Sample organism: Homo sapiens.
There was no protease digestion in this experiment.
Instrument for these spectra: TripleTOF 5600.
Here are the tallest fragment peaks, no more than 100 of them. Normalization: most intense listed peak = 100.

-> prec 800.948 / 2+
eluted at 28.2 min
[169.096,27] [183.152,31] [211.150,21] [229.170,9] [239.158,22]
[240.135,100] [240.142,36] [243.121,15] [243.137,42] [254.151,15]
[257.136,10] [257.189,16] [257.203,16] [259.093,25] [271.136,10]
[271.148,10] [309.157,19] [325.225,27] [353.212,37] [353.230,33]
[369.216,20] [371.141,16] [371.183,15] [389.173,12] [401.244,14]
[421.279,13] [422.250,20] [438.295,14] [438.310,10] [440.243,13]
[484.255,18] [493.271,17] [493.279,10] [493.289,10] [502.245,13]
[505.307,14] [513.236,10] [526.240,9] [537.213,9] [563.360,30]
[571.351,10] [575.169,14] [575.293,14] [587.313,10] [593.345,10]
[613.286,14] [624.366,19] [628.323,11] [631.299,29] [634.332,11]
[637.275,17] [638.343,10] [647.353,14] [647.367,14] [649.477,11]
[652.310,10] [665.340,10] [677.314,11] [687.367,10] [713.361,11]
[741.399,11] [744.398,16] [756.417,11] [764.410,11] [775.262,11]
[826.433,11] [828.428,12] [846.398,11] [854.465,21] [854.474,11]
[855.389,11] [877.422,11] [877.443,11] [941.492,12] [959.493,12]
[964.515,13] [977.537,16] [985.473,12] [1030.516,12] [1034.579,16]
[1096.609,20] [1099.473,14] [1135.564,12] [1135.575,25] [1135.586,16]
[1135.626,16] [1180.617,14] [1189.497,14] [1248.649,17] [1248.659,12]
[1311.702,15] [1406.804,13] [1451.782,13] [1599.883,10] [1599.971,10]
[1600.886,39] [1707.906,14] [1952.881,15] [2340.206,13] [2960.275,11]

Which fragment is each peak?
y5+	505.307
y6+ +E	634.332
y11+	1135.586
y12+ +L	1248.659
y15++ +PAA	744.398
b4+	353.212
b7+ +LSA	624.366
b9+ +TE	854.465
b11+ +IE	1096.609
b13+ +KS	1311.702
b15++ +IS	756.417
y9-H2O+	959.493
y14-NH3++	687.367
b13-H2O++	647.353
b14-H2O+	1406.804
a2+	183.152

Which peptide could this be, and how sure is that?
LPAALSATEIEKSISA 0.99